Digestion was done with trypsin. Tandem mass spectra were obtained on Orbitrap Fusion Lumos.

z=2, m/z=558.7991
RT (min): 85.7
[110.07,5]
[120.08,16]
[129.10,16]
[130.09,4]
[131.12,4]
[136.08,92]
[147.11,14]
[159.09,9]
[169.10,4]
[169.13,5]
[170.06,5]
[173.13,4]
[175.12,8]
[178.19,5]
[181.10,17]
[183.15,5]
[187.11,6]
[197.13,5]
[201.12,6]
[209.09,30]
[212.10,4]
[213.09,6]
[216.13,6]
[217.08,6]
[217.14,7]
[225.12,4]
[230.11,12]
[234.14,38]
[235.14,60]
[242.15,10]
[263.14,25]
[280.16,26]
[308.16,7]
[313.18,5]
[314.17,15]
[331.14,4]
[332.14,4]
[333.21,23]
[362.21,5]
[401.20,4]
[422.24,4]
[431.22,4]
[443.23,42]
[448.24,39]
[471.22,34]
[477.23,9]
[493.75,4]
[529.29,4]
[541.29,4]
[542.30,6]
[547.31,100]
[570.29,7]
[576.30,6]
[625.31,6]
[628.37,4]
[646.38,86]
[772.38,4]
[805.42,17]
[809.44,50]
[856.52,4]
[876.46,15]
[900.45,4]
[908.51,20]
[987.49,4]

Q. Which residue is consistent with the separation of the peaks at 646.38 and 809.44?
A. The observed gap, 163.06, agrees with the residue mass of tyrosine (Y), 163.06.

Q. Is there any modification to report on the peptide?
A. Yes. Modification(s): cyclisation to pyroglutamate on the N-terminus.

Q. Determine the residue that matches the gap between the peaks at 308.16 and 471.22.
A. The difference is 163.06, which corresponds to tyrosine (Y), residue mass 163.06.

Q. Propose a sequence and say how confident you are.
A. {"[Gln->pyro-Glu]-QPVYVVDVSK": 0.99}

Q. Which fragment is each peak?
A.
| m/z | ion |
|---|---|
| 547.31 | y5 |
| 136.08 | immonium Y |
| 646.38 | y6 |
| 235.14 | internal-VY-CO |
| 809.44 | y7 |
| 443.23 | a4 |
| 448.24 | y4 |
| 234.14 | y2 |
| 471.22 | b4 |
| 209.09 | b2 |
| 280.16 | a3 |
| 263.14 | internal-VY |
| 333.21 | y3 |
| 908.51 | y8 |
| 181.10 | a2 |
| 129.10 | y1-H2O |
| 314.17 | internal-VVD |
| 147.11 | y1 |
| 477.23 | internal-YVVD |
| 570.29 | b5 |
| 308.16 | b3 |
| 216.13 | y2-H2O |
| 542.30 | a5 |
| 187.11 | internal-VS |
| 197.13 | internal-PV |
| 169.13 | internal-PV-CO |
| 362.21 | internal-VYV |
| 401.20 | internal-VDVS |
| 628.37 | y6-H2O |
| 529.29 | y5-H2O |
| 169.10 | internal-VS-H2O |
| 130.09 | y1-NH3 |